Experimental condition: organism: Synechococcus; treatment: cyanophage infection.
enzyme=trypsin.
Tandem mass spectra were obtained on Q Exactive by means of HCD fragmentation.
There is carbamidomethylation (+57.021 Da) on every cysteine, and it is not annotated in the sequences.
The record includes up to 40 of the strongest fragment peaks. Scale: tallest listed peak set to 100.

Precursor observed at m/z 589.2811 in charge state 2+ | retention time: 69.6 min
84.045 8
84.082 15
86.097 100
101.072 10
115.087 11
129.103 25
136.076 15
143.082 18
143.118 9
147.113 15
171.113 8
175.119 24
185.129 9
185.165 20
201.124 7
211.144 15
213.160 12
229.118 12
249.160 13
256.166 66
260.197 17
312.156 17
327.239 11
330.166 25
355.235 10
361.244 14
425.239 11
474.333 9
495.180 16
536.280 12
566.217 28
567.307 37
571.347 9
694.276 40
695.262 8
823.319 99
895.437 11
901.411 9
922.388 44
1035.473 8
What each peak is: immonium E-H2O = 84.05, immonium L/I = 86.10, immonium Q = 101.07, a2 = 115.09, b2 = 143.08, y1 = 175.12, AL internal = 185.13, LV-CO internal = 185.17, VE-CO internal = 201.12, LV internal = 213.16, VE internal = 229.12, b3 = 256.17, a4 = 327.24, b4 = 355.24, y3 = 495.18, y4 = 566.22, y5 = 694.28, y6 = 823.32, y7 = 922.39, y8 = 1035.47
Proposed peptide: AALVEQACCR
Conf.: 0.90
PTMs: only the fixed ones | Molecular formula: C46H80N16O16S2 | Calculated monoisotopic mass: 1176.5380 Da | Precursor mass error: +8.2 ppm | Cleavages seen: 7 of 9 | Measured neutral mass: 1176.548 Da